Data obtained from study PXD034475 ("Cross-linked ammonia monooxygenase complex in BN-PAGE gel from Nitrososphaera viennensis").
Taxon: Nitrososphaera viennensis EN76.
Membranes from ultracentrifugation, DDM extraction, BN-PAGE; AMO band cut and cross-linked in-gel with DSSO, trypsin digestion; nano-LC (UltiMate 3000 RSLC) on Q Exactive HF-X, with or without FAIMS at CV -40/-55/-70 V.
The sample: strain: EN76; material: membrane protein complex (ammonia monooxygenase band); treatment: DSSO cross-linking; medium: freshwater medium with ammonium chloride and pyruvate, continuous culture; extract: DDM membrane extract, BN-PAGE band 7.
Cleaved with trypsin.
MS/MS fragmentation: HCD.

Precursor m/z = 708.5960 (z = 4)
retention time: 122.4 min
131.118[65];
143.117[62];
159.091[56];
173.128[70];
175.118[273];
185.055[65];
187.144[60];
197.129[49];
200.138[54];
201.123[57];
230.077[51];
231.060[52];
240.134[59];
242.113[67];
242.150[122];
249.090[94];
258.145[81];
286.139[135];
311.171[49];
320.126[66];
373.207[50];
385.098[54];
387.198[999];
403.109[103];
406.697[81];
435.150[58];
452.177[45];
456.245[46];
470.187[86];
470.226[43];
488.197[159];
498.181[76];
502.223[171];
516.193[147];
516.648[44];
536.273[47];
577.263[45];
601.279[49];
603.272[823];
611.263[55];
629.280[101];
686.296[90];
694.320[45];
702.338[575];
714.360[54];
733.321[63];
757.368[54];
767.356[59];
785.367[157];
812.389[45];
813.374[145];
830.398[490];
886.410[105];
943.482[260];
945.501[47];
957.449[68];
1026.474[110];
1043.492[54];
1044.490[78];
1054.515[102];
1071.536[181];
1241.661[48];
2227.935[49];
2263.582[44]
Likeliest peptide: N[+0.9840]DDGLLGVTASITM[+15.9949]ANGIQLQVTDPDR
Estimated probability: 98%
Lower-ranked matches: nothing close
PTMs: deamidation on N1 and oxidation on M14
Formula: C117H195N33O46S
Mass error: -3.7 ppm
Bond coverage: 17 of 26
Protein: Uncharacterized protein (NVIE_016740, A0A060HS03)
Protein positions: 328-354
Organism: Nitrososphaera viennensis
Peak identities: y3 at 387.198, y5 at 603.272, y6 at 702.338, y7 at 830.398, y1 at 175.118, y8 at 943.482, y9 at 1071.536, y4 at 502.223, a5 at 488.197, b8 at 785.367, b5 at 516.193, y7-NH3 at 813.374, int(DGL) at 286.139, int(IQ) at 242.150, b11-H2O at 1026.474, b9 at 886.410, b4 at 403.109, y9-NH3 at 1054.515, b6 at 629.280, int(TM[+15.9949]) at 249.090, b7 at 686.296, y7-H2O^2+ at 406.697, int(GVT) at 258.145, b11 at 1044.490, b5-H2O at 498.181, int(VT-CO) at 173.128, b10 at 957.449, int(TM[+15.9949]A) at 320.126, b8-H2O at 767.356, int(GVT-H2O) at 240.134, int(VT) at 201.123, b6-H2O at 611.263, a8 at 757.368, b4-H2O at 385.098, b2 at 231.060, int(TASI) at 373.207, a6 at 601.279, y9^2+ at 536.273, y7-H2O at 812.389